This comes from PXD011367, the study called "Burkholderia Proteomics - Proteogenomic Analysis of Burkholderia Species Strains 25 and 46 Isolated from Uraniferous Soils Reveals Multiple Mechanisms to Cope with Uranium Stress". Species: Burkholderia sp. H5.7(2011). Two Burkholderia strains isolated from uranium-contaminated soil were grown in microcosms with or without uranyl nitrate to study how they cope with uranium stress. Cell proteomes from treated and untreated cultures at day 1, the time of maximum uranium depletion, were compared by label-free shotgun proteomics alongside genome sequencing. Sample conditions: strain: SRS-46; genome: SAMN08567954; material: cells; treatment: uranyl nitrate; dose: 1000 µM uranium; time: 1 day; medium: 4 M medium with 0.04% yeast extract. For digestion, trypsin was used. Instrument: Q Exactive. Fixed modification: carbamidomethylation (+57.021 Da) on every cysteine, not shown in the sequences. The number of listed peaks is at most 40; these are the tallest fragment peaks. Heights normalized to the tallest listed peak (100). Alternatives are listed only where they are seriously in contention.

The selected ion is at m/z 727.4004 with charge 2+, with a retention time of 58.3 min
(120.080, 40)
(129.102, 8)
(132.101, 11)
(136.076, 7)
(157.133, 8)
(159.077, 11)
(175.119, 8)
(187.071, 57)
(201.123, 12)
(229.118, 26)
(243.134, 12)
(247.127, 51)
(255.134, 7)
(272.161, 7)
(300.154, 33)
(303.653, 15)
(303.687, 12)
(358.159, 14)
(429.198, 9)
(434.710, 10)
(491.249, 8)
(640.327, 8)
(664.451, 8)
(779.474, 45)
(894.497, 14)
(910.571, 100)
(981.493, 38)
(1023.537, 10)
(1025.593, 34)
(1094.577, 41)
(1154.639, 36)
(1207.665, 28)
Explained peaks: 132.101 is y1 +L | 247.127 is y2 +D | 910.571 is y8 | 1025.593 is y9 +D | 1154.639 is y10 +E | 187.071 is b2 +DA | 300.154 is b3 +L | 429.198 is b4 +E | 434.710 is b8²⁺ | 981.493 is b9 +L | 491.249 is b9²⁺ | 1094.577 is b10 +L | 1207.665 is b11 +L | 229.118 is y2-H2O | 159.077 is a2 | 272.161 is a3 | 243.134 is internal-LE | 358.159 is internal-LED | 664.451 is internal-PARLLL
Peptide candidates:
  DALEDPARLLLDL (0.99)
Formula: C64H108N16O22; Calculated monoisotopic mass: 1452.7824 Da; Precursor error: +2.6 ppm; Share of listed intensity explained: 73%; Backbone bonds with an ion: 9 of 12; Measured neutral mass: 1452.786 Da; Order not shown by the fragments: D1-A2, P6-R8